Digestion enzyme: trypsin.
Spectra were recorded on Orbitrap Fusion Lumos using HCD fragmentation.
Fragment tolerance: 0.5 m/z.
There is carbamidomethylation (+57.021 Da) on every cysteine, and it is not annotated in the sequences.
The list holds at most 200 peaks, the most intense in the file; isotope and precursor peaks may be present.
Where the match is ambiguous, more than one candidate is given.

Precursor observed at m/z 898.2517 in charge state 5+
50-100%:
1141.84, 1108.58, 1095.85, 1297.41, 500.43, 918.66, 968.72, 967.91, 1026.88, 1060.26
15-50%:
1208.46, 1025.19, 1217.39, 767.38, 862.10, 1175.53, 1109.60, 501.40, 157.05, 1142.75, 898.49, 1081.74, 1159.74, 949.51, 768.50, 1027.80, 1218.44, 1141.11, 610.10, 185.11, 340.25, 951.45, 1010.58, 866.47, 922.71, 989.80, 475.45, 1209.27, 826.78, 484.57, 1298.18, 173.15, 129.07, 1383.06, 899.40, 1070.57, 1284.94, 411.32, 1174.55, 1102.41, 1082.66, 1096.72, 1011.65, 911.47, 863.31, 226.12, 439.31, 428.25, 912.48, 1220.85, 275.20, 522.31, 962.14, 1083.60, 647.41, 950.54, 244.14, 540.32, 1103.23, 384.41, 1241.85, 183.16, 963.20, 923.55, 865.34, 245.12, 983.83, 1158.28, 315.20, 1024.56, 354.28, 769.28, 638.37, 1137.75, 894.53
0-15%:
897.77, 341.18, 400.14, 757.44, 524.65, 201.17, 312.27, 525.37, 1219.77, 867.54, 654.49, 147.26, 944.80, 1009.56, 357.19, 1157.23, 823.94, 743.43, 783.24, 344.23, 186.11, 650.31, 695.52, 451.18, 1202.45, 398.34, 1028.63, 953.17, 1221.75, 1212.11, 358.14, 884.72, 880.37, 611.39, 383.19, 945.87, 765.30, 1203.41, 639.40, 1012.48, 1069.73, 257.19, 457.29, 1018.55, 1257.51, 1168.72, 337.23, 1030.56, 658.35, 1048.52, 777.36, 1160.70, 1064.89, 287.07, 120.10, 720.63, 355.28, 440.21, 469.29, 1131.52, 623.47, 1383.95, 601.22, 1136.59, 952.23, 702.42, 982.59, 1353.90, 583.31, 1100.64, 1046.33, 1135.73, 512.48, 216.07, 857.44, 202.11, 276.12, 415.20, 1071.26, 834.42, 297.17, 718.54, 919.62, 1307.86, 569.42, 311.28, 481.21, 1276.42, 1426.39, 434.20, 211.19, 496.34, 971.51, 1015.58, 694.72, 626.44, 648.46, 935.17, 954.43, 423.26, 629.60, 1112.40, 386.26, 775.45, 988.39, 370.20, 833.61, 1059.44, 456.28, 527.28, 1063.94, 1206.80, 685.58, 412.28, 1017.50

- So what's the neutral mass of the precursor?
  First m/z − 1.00728, then × 5: 4486.222 Da.

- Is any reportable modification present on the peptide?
  No.

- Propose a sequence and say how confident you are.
  LAGDAPLEVTVVDELNSPVKCDIEEEEFGLHAVTYFPQKK - 99%

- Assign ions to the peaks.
  * 147.26 = y1
* 275.20 = y2
* 500.43 = y4
* 647.41 = y5
* 911.47 = y7
* 1010.58 = y8
* 1081.74 = y9
* 610.10 = y10^2
* 1220.85 = y20^2
* 1284.94 = y21^2
* 1383.06 = y23^2
* 1426.39 = y24^2
* 1108.58 = y28^3
* 185.11 = b2
* 357.19 = b4
* 428.25 = b5
* 525.37 = b6
* 638.37 = b7
* 767.38 = b8
* 866.47 = b9
* 949.51 = b10-18
* 1095.85 = b21-18^2
* 157.05 = a2
* 1026.88 = y17^2 or y26^3
* 120.10 = F immonium
* 648.46 = y5 iso1
* 867.54 = b9 iso1
* 950.54 = b10-18 iso1
* 1011.65 = y8 iso1
* 1082.66 = y9 iso1

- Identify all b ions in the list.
  b2, b4, b5, b6, b7, b8 and b9.

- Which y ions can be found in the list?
  y1, y2, y4, y5, y7, y8, y9, y10, y20, y21, y23, y24 and y28.